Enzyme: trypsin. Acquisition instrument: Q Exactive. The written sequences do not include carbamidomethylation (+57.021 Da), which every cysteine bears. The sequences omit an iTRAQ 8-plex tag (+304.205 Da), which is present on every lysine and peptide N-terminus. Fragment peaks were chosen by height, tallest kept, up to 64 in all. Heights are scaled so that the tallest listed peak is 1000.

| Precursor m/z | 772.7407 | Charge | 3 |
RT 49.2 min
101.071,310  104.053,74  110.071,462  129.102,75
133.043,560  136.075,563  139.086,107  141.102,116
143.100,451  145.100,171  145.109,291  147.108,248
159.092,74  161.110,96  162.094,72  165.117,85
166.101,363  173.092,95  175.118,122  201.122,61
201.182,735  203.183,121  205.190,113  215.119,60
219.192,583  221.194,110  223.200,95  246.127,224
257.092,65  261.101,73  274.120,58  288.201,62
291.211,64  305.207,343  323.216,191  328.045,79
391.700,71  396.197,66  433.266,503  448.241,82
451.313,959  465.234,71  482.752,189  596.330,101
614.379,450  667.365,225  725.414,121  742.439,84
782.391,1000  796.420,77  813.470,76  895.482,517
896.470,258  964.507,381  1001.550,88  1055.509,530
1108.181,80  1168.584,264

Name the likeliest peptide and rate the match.
#1 QYADICLFSTAQYK | 0.99

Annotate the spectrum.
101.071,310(immonium Q)  104.053,74(n/a)  110.071,462(n/a)  129.102,75(n/a)
133.043,560(immonium C(cam))  136.075,563(immonium Y)  139.086,107(n/a)  141.102,116(n/a)
143.100,451(n/a)  145.100,171(n/a)  145.109,291(n/a)  147.108,248(n/a)
159.092,74(n/a)  161.110,96(n/a)  162.094,72(n/a)  165.117,85(n/a)
166.101,363(n/a)  173.092,95(int TA)  175.118,122(n/a)  201.122,61(n/a)
201.182,735(n/a)  203.183,121(n/a)  205.190,113(n/a)  215.119,60(n/a)
219.192,583(n/a)  221.194,110(n/a)  223.200,95(n/a)  246.127,224(int IC-28)
257.092,65(n/a)  261.101,73(n/a)  274.120,58(int IC)  288.201,62(n/a)
291.211,64(n/a)  305.207,343(n/a)  323.216,191(n/a)  328.045,79(n/a)
391.700,71(n/a)  396.197,66(n/a)  433.266,503(b1)  448.241,82(n/a)
451.313,959(y1)  465.234,71(n/a)  482.752,189(n/a)  596.330,101(b2)
614.379,450(y2)  667.365,225(b3)  725.414,121(y3-17)  742.439,84(y3)
782.391,1000(b4)  796.420,77(n/a)  813.470,76(y4)  895.482,517(b5)
896.470,258(n/a)  964.507,381(n/a)  1001.550,88(y6)  1055.509,530(b6)
1108.181,80(n/a)  1168.584,264(b7)